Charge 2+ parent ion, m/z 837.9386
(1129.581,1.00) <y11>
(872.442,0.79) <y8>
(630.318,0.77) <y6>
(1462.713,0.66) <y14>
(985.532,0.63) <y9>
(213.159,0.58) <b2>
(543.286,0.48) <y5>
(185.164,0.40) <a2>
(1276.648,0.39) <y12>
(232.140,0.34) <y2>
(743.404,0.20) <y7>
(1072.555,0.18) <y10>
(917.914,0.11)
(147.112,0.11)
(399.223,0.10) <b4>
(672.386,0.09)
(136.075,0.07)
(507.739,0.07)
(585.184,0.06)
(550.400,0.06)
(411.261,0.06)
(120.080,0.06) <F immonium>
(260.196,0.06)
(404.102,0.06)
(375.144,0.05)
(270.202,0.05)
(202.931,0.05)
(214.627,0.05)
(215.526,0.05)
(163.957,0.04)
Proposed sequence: LVADFGSLELSPVDGR
Estimated confidence: 99%
Chemical formula: C74H119N19O25
Mass error: +0.1 ppm
Explained intensity: 86%
Bond coverage: 10 of 15
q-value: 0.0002
Order not fixed by the main ion series: L1-V2, A3-D4, P12-D14, G15-R16

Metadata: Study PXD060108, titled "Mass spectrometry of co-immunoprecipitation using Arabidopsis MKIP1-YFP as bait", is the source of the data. The biological source of the sample is Arabidopsis thaliana. The sample: strain: Col-0; extract: anti-YFP co-immunoprecipitate. Proteolysis: trypsin. Spectrometer: Q Exactive. Multiply charged fragments may be listed at their singly charged m/z, since the data were charge-deconvoluted.